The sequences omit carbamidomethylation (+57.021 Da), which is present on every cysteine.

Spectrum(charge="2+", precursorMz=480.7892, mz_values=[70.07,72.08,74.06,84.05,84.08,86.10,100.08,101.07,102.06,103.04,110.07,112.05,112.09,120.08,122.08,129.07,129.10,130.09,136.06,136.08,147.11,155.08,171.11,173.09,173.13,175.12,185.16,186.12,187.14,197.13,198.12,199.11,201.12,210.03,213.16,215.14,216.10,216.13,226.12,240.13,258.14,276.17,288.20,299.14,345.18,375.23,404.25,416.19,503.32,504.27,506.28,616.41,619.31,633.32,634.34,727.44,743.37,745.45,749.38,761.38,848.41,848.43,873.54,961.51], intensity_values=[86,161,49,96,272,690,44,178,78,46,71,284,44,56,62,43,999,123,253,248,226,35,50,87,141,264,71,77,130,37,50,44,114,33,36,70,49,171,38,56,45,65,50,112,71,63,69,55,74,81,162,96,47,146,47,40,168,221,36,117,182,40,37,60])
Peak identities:
129.10,y1-18
86.10,Imm-L/I
84.08,Imm-K-17
147.11,y1
745.45,y7
216.13,b2
72.08,Imm-V
130.09,y1-17
616.41,y6
84.05,Imm-E-18
102.06,Imm-E
503.32,y5
345.18,b3
404.25,y4
240.13,VGT-18 internal
198.12,b2-18
74.06,Imm-T
258.14,VGT internal
199.11,b2-17
727.44,y7-18
873.54,y8
Best candidate: SKEIVGTVK
Assignment confidence: 99%
Modified residues: none; Calculated monoisotopic mass: 959.5651 Da; Source protein: Signal peptidase complex catalytic subunit SEC11 (SEC11, P15367); Organism: Saccharomyces cerevisiae

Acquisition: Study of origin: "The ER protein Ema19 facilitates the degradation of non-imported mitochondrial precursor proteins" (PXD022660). Species in the dataset: Chlamydomonas reinhardtii and Saccharomyces cerevisiae. Sample details: material: cell lysate; medium: full medium with 2% glucose; extract: GFP-Trap co-immunoprecipitation, on-bead tryptic digest. Protein digestion was performed with trypsin. Data were collected on Q Exactive HF. The peak lists were processed by MaxQuant, which moves fragments of known charge to their 1+ m/z.